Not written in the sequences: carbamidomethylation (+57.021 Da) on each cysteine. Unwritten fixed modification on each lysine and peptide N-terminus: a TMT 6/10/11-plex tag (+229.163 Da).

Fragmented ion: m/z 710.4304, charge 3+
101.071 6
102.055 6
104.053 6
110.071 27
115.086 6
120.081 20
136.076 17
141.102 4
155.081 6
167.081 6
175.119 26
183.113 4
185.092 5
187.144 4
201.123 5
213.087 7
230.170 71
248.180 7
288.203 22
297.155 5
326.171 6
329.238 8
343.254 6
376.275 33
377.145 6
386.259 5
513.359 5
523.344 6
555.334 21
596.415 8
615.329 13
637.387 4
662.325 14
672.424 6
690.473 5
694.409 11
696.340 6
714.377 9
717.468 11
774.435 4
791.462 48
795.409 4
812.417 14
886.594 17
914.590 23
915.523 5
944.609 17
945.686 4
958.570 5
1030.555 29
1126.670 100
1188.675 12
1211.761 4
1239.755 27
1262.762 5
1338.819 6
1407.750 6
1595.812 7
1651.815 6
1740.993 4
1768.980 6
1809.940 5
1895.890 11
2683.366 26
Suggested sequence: MKPVPDLVPGNFK 99%
PTMs: only the fixed ones; Elemental formula: C91[13C]12H168N19[15N]3O23S; Mass error: +0.3 ppm
Peaks accounted for:
376.275  y1
523.344  y2
637.387  y3
694.409  y4
791.462  y5
914.590  b4
1126.670  b6
1239.755  b7
1338.819  b8
774.435  y5-NH3
690.473  a2
886.594  a4
1211.761  a7
326.171  int. PDL
104.053  imm(M)
120.081  imm(F)
230.170  tag ion

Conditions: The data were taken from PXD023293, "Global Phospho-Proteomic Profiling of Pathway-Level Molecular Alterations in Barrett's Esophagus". This one is from Homo sapiens. Recorded for this sample: material: esophageal biopsy; multiplexed: Barrett's esophagus, paired adjacent normal and non-Barrett's control biopsies. The proteins had been digested by trypsin. Mass spectrometer used: Q Exactive HF-X. Where isotope peaks gave a fragment's charge, it was converted to its singly charged m/z.